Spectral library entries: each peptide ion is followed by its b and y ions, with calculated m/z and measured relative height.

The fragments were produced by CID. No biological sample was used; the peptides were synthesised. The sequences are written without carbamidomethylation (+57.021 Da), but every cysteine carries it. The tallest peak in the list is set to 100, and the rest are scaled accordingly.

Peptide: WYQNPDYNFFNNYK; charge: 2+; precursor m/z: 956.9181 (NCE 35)
• 310.1761 = 2 = y2
• 350.1499 = 5 = b2
• 424.2191 = 4 = y3
• 478.2085 = 11 = b3
• 538.2620 = 11 = y4
• 592.2514 = 17 = b4
• 661.2960 = 7 = y10++
• 685.3304 = 17 = y5
• 689.3042 = 1 = b5
• 718.3175 = 2 = y11++
• 782.3468 = 20 = y12++
• 804.3311 = 6 = b6
• 832.3988 = 18 = y6
• 863.8784 = 3 = y13++
• 946.4418 = 19 = y7
• 967.3945 = 3 = b7
• 1081.4374 = 4 = b8
• 1109.5051 = 17 = y8
• 1224.5320 = 7 = y9
• 1228.5059 = 5 = b9
• 1321.5848 = 100 = y10
• 1375.5742 = 3 = b10
• 1435.6277 = 38 = y11
• 1489.6172 = 3 = b11
• 1563.6863 = 7 = y12
• 1603.6600 = 2 = b12
• 1766.7234 = 2 = b13

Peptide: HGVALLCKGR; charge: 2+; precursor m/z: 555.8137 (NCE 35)
• 175.1190 = 2 = y1
• 195.0876 = 30 = b2
• 232.1404 = 6 = y2
• 294.1561 = 25 = b3
• 360.2354 = 7 = y3
• 365.1932 = 16 = b4
• 373.7207 = 4 = y6++
• 409.2393 = 9 = y7++
• 440.2471 = 2 = b8++
• 458.7735 = 7 = y8++
• 468.7578 = 6 = b9++
• 478.2773 = 25 = b5
• 487.2842 = 78 = y9++
• 520.2661 = 30 = y4
• 591.3613 = 16 = b6
• 633.3501 = 40 = y5
• 746.4341 = 35 = y6
• 751.3920 = 6 = b7
• 817.4713 = 100 = y7
• 879.4869 = 5 = b8
• 916.5397 = 48 = y8
• 936.5084 = 5 = b9
• 973.5612 = 43 = y9

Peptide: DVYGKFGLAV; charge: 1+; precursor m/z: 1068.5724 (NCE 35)
• 378.1660 = 2 = b3
• 435.1874 = 5 = b4
• 506.2973 = 2 = y5
• 563.2824 = 6 = b5
• 634.3923 = 6 = y6
• 691.4138 = 12 = y7
• 710.3508 = 24 = b6
• 767.3723 = 10 = b7
• 854.4771 = 17 = y8
• 880.4564 = 72 = b8
• 951.4935 = 100 = b9
• 953.5455 = 14 = y9

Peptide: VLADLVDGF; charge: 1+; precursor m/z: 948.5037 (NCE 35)
• 338.1347 = 3 = y3
• 399.2238 = 22 = b4
• 437.2031 = 1 = y4
• 512.3079 = 58 = b5
• 550.2871 = 8 = y5
• 611.3763 = 100 = b6
• 665.3141 = 13 = y6
• 726.4033 = 83 = b7
• 783.4247 = 68 = b8
• 849.4352 = 2 = y8

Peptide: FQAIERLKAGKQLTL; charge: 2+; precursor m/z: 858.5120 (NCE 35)
• 276.1343 = 7 = b2
• 347.1714 = 9 = b3
• 460.2554 = 2 = b4
• 474.2922 = 4 = y4
• 493.7927 = 1 = b8++
• 529.3113 = 1 = b9++
• 564.3666 = 2 = y10++
• 589.2980 = 2 = b5
• 602.3872 = 5 = y5
• 621.8695 = 20 = b11++
• 628.8879 = 1 = y11++
• 659.4086 = 18 = y6
• 685.8988 = 16 = b12++
• 720.9485 = 8 = y13++
• 730.4457 = 25 = y7
• 742.4408 = 87 = b13++
• 745.3992 = 20 = b6
• 784.9778 = 24 = y14++
• 792.9647 = 100 = b14++
• 971.6248 = 5 = y9
• 986.5782 = 58 = b8
• 1057.6152 = 31 = b9
• 1114.6367 = 10 = b10
• 1127.7260 = 13 = y10
• 1242.7317 = 42 = b11
• 1256.7686 = 8 = y11
• 1369.8525 = 3 = y12
• 1370.7903 = 3 = b12
• 1440.8896 = 6 = y13